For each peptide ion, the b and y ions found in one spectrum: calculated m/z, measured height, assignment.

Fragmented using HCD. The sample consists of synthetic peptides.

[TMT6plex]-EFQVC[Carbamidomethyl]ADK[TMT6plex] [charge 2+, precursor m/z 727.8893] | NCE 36
mz[359.2128]=589 b(1)
mz[376.2757]=999 y(1)
mz[491.3027]=180 y(2)
mz[506.2812]=320 b(2)
mz[562.3398]=190 y(3)
mz[634.3398]=679 b(3)
mz[722.3704]=589 y(4)
mz[733.4082]=350 b(4)
mz[821.4388]=330 y(5)
mz[893.4388]=180 b(5)
mz[949.4974]=150 y(6)
mz[964.4760]=110 b(6)
mz[1079.5029]=450 b(7)
mz[1096.5658]=270 y(7)

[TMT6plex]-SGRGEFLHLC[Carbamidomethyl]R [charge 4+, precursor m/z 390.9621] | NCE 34
mz[175.1190]=210 y(1)
mz[224.6205]=30 y(3)++
mz[265.6660]=50 b(3)++
mz[293.1499]=260 y(4)++
mz[294.1768]=20 b(4)++
mz[317.2022]=40 b(1)
mz[335.1496]=460 y(2)
mz[349.6920]=50 y(5)++
mz[358.6981]=819 b(5)++
mz[371.8716]=60 b(8)+++
mz[374.2237]=40 b(2)
mz[423.2262]=30 y(6)++
mz[432.2323]=819 b(6)++
mz[448.2337]=999 y(3)
mz[488.7743]=899 b(7)++
mz[516.2582]=40 y(8)++
mz[557.3038]=200 b(8)++
mz[585.2926]=280 y(4)
mz[613.8458]=10 b(9)++
mz[698.3766]=20 y(5)
mz[716.3889]=30 b(5)
mz[863.4573]=60 b(6)
mz[976.5413]=40 b(7)

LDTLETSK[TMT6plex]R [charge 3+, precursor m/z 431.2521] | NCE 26
mz[175.1190]=60 y(1)
mz[229.1183]=130 b(2)
mz[330.1660]=20 b(3)
mz[360.7319]=90 y(4)++
mz[481.7953]=240 y(6)++
mz[532.3191]=999 y(7)++
mz[589.8326]=889 y(8)++

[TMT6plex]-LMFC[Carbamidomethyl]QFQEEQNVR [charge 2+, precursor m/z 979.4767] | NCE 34
mz[175.1190]=390 y(1)
mz[274.1874]=80 y(2)
mz[343.2543]=999 b(1)
mz[388.2303]=80 y(3)
mz[474.2948]=699 b(2)
mz[516.2889]=360 y(4)
mz[621.3632]=300 b(3)
mz[645.3315]=260 y(5)
mz[774.3741]=110 y(6)
mz[781.3938]=200 b(4)
mz[902.4326]=130 y(7)
mz[909.4524]=290 b(5)
mz[1049.5011]=150 y(8)
mz[1056.5208]=160 b(6)
mz[1177.5596]=100 y(9)
mz[1184.5793]=100 b(7)
mz[1313.6219]=90 b(8)
mz[1337.5903]=130 y(10)
mz[1442.6646]=80 b(9)
mz[1484.6587]=110 y(11)
mz[1615.6992]=120 y(12)

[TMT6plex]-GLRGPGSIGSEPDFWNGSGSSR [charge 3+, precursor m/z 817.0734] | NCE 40
mz[175.1190]=460 y(1)
mz[262.1510]=60 y(2)
mz[278.6920]=100 b(3)++
mz[287.1917]=90 b(1)
mz[307.2028]=40 b(4)++
mz[349.1830]=40 y(3)
mz[384.2399]=50 b(6)++
mz[400.2757]=130 b(2)
mz[406.2045]=110 y(4)
mz[427.7559]=160 b(7)++
mz[484.2979]=80 b(8)++
mz[493.2365]=120 y(5)
mz[512.8087]=210 b(9)++
mz[550.2579]=390 y(6)
mz[556.3247]=220 b(10)++
mz[605.2678]=40 y(11)++
mz[613.3983]=40 b(4)
mz[620.8460]=559 b(11)++
mz[664.3009]=559 y(7)
mz[669.3724]=90 b(12)++
mz[726.8859]=999 b(13)++
mz[800.4200]=160 b(14)++
mz[850.3802]=470 y(8)
mz[854.5046]=80 b(7)
mz[893.4597]=30 b(15)++
mz[967.5886]=40 b(8)
mz[997.4486]=789 y(9)
mz[1024.6101]=60 b(9)
mz[1111.6421]=80 b(10)
mz[1112.4756]=220 y(10)
mz[1209.5283]=639 y(11)
mz[1240.6847]=190 b(11)
mz[1338.5709]=30 y(12)
mz[1425.6029]=40 y(13)
mz[1452.7644]=170 b(13)
mz[1482.6244]=90 y(14)

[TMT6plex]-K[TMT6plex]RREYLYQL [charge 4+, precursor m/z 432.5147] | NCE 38
mz[132.1019]=827 y(1)
mz[300.5483]=941 b(3)+++
mz[343.5625]=425 b(4)+++
mz[397.9169]=861 b(5)+++
mz[435.6116]=999 b(6)+++
mz[450.3188]=92 b(3)++
mz[489.9661]=643 b(7)+++
mz[514.8401]=115 b(4)++
mz[532.6523]=218 b(8)+++
mz[596.3718]=310 b(5)++
mz[652.9138]=184 b(6)++
mz[734.4454]=103 b(7)++

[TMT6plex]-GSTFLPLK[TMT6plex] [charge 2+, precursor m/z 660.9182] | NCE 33
mz[287.1917]=100 b(1)
mz[374.2237]=130 b(2)
mz[376.2757]=430 y(1)
mz[475.2714]=160 b(3)
mz[489.3598]=40 y(2)
mz[586.4125]=999 y(3)
mz[622.3398]=440 b(4)
mz[699.4966]=160 y(4)
mz[735.4238]=579 b(5)
mz[832.4766]=20 b(6)
mz[846.5651]=70 y(5)
mz[945.5607]=70 b(7)
mz[947.6127]=40 y(6)
mz[1034.6448]=20 y(7)